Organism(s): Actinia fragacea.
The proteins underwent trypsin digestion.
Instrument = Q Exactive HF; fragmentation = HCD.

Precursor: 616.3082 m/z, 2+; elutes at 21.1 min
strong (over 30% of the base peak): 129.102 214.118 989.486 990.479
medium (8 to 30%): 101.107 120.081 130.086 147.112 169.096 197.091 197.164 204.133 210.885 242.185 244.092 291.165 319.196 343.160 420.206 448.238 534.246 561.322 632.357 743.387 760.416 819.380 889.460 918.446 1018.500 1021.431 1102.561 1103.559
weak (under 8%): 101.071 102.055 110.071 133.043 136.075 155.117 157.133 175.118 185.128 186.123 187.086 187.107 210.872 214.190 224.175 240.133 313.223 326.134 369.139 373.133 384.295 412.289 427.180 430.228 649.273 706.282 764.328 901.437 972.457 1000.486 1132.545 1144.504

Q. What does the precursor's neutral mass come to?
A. M = (m/z − 1.00728) × 2 = 1230.602 Da.

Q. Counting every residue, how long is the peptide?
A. 11 residues in total.

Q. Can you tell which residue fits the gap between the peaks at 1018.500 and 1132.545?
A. Measured gap 114.045 versus residue mass 114.043: a match to asparagine (N).

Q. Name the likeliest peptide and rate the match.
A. VNEEQAIETAK (prob. 0.99)

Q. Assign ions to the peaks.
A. 101.071 immonium Q, 101.107 immonium K, 102.055 immonium E, 129.102 y(1)-H2O, 130.086 y(1)-NH3, 147.112 y(1), 186.123 a(2), 197.091 b(2)-NH3, 214.118 b(2), 319.196 y(3), 326.134 b(3)-NH3, 343.160 b(3), 373.133 NEE internal, 430.228 y(4)-H2O, 448.238 y(4), 561.322 y(5), 632.357 y(6), 743.387 y(7)-NH3, 760.416 y(7), 889.460 y(8), 1000.486 y(9)-H2O, 1018.500 y(9), 1132.545 y(10)
Looks chimeric with: KIAVGIDNESGK/2 at m/z 615.83, with 204.133 y(2), 242.185 b(2), 291.165 y(3), 313.223 b(3), 412.289 b(4), 420.206 y(4), 534.246 y(5), 649.273 y(6), 819.380 y(8), 918.446 y(9), 989.486 y(10)